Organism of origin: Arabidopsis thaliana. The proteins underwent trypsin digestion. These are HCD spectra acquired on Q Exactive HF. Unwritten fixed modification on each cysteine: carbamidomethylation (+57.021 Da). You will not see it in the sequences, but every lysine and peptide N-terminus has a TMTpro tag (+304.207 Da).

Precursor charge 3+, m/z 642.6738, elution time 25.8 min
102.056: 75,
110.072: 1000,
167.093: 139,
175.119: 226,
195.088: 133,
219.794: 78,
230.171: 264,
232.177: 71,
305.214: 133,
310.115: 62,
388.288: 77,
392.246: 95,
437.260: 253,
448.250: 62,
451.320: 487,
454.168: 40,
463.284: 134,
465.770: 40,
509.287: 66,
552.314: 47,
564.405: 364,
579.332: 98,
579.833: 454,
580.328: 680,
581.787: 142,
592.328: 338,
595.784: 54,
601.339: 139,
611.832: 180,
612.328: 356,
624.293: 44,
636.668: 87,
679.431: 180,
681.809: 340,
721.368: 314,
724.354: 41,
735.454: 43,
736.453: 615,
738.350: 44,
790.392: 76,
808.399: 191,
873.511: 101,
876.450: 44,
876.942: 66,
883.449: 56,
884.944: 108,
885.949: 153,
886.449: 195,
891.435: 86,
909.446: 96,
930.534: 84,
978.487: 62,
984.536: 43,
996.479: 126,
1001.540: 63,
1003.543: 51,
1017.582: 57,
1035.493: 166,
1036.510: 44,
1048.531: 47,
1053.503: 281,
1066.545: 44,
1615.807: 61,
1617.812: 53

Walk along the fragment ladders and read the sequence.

Converting the precursor at m/z 642.6738 (3+) to neutral mass gives 1925.000 Da.

With water plus a proton (19.018) as the starting point, the y ladder from the C-terminus reads:
y1 451.320: +432.302 = K(+304.21)
y2 564.405: +113.085 = L/I
y3 679.431: +115.026 = D
y4 736.453: +57.022 = G
y5 873.511: +137.058 = H
y6 930.534: +57.023 = G
Mass difference, last y ion to MH+: 995.47 = a stretch of undetermined residues

We read the b series from the N-terminus, starting from a proton (1.007):
b1 392.246: +391.239 = S with the terminal +304.21
b2 463.284: +71.038 = A
b3 592.328: +129.044 = E
b4 721.368: +129.040 = E
b5 808.399: +87.031 = S
b6 909.446: +101.047 = T
b7 996.479: +87.033 = S
b8 1053.503: +57.024 = G

The matched peptide reads SAEESTSGHGDIK and has a calculated mass of 1924.999 Da. Telling L from I takes more than these masses.

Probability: 99%
Peaks accounted for: 102.056 immonium E; 110.072 immonium H; 167.093 internal-GH-28; 195.088 internal-GH; 305.214 whole tag; 310.115 internal-HGD; 392.246 b1; 437.260 y5(2+); 451.320 y1; 463.284 b2; 465.770 y6(2+); 509.287 y7(2+); 564.405 y2; 592.328 b3; 595.784 b9(2+); 624.293 b10(2+); 636.668 parent-18(3+); 679.431 y3; 681.809 b11(2+); 721.368 b4; 736.453 y4; 738.350 b12(2+); 790.392 b5-18; 808.399 b5; 873.511 y5; 891.435 b6-18; 909.446 b6; 930.534 y6; 996.479 b7; 1035.493 b8-18; 1053.503 b8